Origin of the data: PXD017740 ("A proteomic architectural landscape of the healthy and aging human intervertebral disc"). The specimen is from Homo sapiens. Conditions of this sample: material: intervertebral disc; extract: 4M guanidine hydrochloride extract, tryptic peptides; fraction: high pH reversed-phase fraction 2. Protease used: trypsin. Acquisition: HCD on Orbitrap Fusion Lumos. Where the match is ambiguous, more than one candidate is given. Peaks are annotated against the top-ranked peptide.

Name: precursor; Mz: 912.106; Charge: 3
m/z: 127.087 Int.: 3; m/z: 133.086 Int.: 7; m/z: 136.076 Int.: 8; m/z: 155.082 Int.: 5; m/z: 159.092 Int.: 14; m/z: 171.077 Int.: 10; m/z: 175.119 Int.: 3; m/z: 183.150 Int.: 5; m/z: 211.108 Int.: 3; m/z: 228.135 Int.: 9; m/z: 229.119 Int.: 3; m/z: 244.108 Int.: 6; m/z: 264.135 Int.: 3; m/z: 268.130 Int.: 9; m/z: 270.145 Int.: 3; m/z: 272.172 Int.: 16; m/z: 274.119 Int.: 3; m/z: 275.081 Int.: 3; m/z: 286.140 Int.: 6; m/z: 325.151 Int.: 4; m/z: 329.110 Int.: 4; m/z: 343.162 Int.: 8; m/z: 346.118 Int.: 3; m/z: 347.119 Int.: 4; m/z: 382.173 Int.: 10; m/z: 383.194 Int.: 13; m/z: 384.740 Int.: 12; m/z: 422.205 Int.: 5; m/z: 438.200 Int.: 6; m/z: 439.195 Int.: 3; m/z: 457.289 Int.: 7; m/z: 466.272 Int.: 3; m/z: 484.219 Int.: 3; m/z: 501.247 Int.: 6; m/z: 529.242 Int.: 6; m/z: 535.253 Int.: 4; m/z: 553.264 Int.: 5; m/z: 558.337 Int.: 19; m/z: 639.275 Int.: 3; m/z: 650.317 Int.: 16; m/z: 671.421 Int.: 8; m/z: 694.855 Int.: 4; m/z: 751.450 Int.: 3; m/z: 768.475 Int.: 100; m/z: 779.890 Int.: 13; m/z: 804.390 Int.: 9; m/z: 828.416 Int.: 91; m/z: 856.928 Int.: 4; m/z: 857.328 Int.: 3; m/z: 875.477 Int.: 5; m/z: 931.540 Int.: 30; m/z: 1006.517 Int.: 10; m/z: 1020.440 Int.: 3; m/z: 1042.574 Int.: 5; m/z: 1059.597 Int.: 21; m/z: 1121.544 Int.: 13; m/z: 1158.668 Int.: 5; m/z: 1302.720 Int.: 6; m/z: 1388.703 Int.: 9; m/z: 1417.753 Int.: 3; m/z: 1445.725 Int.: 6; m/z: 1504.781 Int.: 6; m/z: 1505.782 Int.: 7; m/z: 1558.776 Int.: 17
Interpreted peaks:
175.119: y1
272.172: y2
457.289: y3
558.337: y4
671.421: y5
768.475: y6
384.740: y6++
931.540: y7
466.272: y7++
1059.597: y8
1158.668: y9
1302.720: y11
1417.753: y12
1504.781: y13
228.135: b3
343.162: b4
529.242: b5
751.450: y6-NH3
1042.574: y8-NH3
325.151: b4-H2O
857.328: b8-NH3
501.247: a5
229.119: internal LD
244.108: internal GW
275.081: internal C[Carbamidomethyl]N
286.140: internal GLD
346.118: internal C[Carbamidomethyl]NA
347.119: internal WC[Carbamidomethyl]
136.076: Imm-Y
159.092: Imm-W
1505.782: y13 iso1
ID: GGLDWC[Carbamidomethyl]NAGWLSDGSVQYPITK[Carbamidomethyl]PR, strong
PTMs: carbamidomethylation on C6 and carbamidomethylation on K22
Cleavages seen: 15 of 23
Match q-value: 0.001
Protein: Hyaluronan and proteoglycan link protein 1 (HAPLN1, P10915)
Taxon: Homo sapiens
Neutral mass: 2733.296 Da